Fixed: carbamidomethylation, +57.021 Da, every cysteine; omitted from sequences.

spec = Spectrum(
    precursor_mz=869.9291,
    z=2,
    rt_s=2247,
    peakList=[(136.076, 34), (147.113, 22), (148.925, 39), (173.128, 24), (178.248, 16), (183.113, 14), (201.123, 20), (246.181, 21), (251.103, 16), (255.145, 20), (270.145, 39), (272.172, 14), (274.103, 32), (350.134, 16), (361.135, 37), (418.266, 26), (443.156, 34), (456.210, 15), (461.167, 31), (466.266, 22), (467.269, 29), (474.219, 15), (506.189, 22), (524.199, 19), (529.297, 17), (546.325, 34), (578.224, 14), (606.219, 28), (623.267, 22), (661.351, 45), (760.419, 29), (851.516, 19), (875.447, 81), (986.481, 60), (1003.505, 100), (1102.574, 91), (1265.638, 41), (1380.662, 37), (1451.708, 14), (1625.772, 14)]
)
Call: ISSADYVQDVDQSALK (almost certain)
Molecular formula: C74H119N19O29
Theoretical neutral mass: 1737.8421 Da
Error: +0.9 ppm
Share of listed intensity explained: 70%
Backbone bonds with an ion: 13 of 15
Cleavage: one end was not made by the enzyme
Interpreted peaks:
136.076,immonium Y
147.113,y_1
173.128,a_2
183.113,b_2-18
201.123,b_2
270.145,b_3-18
274.103,int. SAD
350.134,int. ADY
361.135,int. SSAD
418.266,y_4
456.210,b_5-18
474.219,b_5
529.297,y_5-17
546.325,y_5
661.351,y_6
760.419,y_7
875.447,y_8
986.481,y_9-17
1003.505,y_9
1102.574,y_10
1265.638,y_11
1380.662,y_12
1451.708,y_13
1625.772,y_15

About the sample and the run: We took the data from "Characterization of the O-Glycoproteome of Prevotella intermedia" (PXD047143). The sample material stems from Prevotella intermedia ATCC 25611 = DSM 20706. Experimental condition: strain: ATCC 25611. The digesting enzyme was trypsin. The mass spectrometer used for acquisition was Orbitrap Fusion Lumos.